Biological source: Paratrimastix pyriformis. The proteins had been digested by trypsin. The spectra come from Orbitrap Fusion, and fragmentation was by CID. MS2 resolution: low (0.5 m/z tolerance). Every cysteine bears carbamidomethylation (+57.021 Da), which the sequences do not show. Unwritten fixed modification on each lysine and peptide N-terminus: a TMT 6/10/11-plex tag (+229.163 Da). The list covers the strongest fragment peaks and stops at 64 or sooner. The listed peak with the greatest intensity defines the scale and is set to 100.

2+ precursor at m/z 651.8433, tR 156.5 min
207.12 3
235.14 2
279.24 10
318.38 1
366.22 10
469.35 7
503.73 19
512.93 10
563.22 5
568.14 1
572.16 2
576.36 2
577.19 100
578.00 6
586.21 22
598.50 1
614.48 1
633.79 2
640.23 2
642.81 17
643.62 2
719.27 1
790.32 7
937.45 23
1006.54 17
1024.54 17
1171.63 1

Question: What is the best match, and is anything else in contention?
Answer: ISSSDAFSFL
Confidence in the match: 0.99

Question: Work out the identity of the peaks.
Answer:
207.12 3 unassigned
235.14 2 unassigned
279.24 10 y2
318.38 1 unassigned
366.22 10 y3
469.35 7 unassigned
503.73 19 unassigned
512.93 10 y4 or b8++
563.22 5 unassigned
568.14 1 unassigned
572.16 2 unassigned
576.36 2 unassigned
577.19 100 unassigned
578.00 6 unassigned
586.21 22 b4-H2O
598.50 1 unassigned
614.48 1 unassigned
633.79 2 unassigned
640.23 2 unassigned
642.81 17 precursor-H2O++
643.62 2 unassigned
719.27 1 b5
790.32 7 b6
937.45 23 b7
1006.54 17 b8-H2O
1024.54 17 b8
1171.63 1 b9

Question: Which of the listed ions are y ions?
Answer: y2 and y3.

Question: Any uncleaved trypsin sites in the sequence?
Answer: Zero missed sites.